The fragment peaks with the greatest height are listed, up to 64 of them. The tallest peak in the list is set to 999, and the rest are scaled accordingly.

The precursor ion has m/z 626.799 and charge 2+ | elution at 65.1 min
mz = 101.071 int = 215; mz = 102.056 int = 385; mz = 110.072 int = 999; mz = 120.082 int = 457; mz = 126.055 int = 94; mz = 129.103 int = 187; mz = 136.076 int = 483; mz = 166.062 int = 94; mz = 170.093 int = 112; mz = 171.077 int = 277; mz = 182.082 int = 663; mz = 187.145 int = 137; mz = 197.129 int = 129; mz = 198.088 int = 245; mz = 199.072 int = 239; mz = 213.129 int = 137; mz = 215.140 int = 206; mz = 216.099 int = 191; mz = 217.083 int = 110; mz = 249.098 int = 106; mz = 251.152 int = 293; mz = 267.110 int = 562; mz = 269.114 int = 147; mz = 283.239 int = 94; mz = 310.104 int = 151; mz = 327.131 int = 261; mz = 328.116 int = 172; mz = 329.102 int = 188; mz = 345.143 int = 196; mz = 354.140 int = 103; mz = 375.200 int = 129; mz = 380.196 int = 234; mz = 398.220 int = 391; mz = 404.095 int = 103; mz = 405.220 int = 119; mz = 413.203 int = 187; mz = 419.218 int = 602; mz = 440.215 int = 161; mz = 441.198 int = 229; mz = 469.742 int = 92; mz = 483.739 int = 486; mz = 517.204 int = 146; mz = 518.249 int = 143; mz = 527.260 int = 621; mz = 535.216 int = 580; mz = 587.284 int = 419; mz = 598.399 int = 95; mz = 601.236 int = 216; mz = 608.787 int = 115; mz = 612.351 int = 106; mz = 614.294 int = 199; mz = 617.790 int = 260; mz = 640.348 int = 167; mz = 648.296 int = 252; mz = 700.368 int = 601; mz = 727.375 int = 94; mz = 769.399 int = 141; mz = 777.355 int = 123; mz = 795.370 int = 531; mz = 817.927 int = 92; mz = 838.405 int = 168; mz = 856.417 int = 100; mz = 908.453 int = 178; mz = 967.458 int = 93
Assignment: QSEIFLHESY
ID confidence: 99%
Modifications: none; Calculated mass: 1251.5772 Da; Share of listed intensity explained: 75%; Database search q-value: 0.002; Source protein: LysM and putative peptidoglycan-binding domain-containing protein 4 (LYSMD4, Q5XG99); Species: Homo sapiens; Observed mass: 1251.583 Da; Stretches of unproven order: Q1-S2, H7-E8
Marked peaks:
182.082,y1
269.114,y2
535.216,y4
648.296,y5
795.370,y6
908.453,y7
216.099,b2
345.143,b3
517.204,y4-18
777.355,y6-18
198.088,b2-18
199.072,b2-17
327.131,b3-18
328.116,b3-17
440.215,b4-18
441.198,b4-17
587.284,b5-18
700.368,b6-18
838.405,b7-17
419.218,b7-18^2+
967.458,b8-17
483.739,b8-18^2+
527.260,b9-18^2+
101.071,a1
617.790,precursor-18^2+
217.083,internal SE
249.098,internal HE-18
251.152,internal LH
267.110,internal HE
354.140,internal HES
380.196,internal LHE
398.220,internal FLH
102.056,immonium E
110.072,immonium H
120.082,immonium F
136.076,immonium Y

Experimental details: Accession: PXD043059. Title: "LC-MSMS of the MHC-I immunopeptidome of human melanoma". The biological source of the sample is Homo sapiens. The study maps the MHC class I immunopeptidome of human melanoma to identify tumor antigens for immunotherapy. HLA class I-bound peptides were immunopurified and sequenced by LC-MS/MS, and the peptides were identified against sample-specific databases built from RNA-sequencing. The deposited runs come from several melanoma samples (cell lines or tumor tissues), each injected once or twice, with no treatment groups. Sample details: extract: MHC class I immunoprecipitated peptides. The spectra come from peptides that were not subjected to protease digestion. Analysis was carried out on orbitrap.